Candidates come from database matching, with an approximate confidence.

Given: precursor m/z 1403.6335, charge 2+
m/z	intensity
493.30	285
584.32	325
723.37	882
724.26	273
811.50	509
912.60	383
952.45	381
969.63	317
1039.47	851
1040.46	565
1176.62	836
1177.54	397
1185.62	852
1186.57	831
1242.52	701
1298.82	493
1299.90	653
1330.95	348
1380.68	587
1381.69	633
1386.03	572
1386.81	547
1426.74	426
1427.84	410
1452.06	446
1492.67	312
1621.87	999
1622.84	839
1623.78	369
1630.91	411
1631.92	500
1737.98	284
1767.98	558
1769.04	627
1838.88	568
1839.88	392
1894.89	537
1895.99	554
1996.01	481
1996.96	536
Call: AHDLFGGLTGTDLQGFHSGGDTEC(+57.02)WK
P(correct): 0.99
Other contenders: nothing close
Formula: C122H176N34O41S
Mass error: +2.5 ppm
Explained intensity: 78%
Bonds covered: 14 of 25
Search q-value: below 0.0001
Observed mass: 2805.252 Da
Explained peaks:
y3: 493.30
b5: 584.32
y5: 723.37
y5 13C: 724.26
b8: 811.50
b9: 912.60
y8: 952.45
b10: 969.63
y9: 1039.47
y9 13C: 1040.46
y10: 1176.62
y10 13C: 1177.54
b12: 1185.62
y23 2+: 1242.52
b13: 1298.82
y24 2+: 1299.90
y12: 1380.68
y12 13C: 1381.69
b14: 1426.74
b14 13C: 1427.84
y14: 1621.87
y14 13C: 1622.84
b16: 1630.91
b16 13C: 1631.92
b17: 1767.98
b17 13C: 1769.04
y17: 1894.89
y17 13C: 1895.99
y18: 1996.01
y18 13C: 1996.96

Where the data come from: Source species: Cutibacterium granulosum DSM 20700. Digested with trypsin. How were the spectra acquired? On Orbitrap Fusion Lumos, using CID. Fragment m/z values are accurate only to about 0.5.